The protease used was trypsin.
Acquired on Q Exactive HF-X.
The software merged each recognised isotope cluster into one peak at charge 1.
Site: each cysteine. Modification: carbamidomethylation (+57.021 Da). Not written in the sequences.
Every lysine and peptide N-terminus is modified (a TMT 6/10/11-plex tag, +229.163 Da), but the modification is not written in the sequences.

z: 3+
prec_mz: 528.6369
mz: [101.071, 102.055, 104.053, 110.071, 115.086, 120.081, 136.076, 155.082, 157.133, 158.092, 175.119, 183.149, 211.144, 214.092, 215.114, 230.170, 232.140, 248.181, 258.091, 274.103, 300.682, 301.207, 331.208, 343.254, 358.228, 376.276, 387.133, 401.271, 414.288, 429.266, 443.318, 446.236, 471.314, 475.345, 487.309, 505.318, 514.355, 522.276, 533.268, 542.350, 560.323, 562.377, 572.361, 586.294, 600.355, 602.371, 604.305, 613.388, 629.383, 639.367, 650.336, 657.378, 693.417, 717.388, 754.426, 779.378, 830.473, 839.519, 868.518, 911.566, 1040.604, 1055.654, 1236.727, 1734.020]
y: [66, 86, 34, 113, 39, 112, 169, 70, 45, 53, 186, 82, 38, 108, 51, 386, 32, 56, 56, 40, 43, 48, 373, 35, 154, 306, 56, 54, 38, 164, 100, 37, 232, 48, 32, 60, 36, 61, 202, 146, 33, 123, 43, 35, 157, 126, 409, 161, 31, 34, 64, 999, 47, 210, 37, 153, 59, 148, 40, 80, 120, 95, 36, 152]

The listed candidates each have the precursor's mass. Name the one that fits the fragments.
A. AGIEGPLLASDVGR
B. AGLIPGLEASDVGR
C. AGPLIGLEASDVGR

A, AGIEGPLLASDVGR.

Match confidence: near certain
Peak identities: 102.06 is E immonium, 155.08 is internal GP, 158.09 is y1-NH3, 175.12 is y1, 183.15 is internal PL-CO, 211.14 is internal PL, 215.11 is y2-NH3, 230.17 is whole tag, 232.14 is y2, 274.10 is internal ASD, 301.21 is b1, 331.21 is y3, 358.23 is b2, 443.32 is a3, 446.24 is y4, 471.31 is b3, 533.27 is y5, 572.36 is a4, 586.29 is y6-H2O, 600.36 is b4, 604.31 is y6, 629.38 is a5, 639.37 is b5-H2O, 657.38 is b5, 717.39 is y7, 754.43 is b6, 830.47 is y8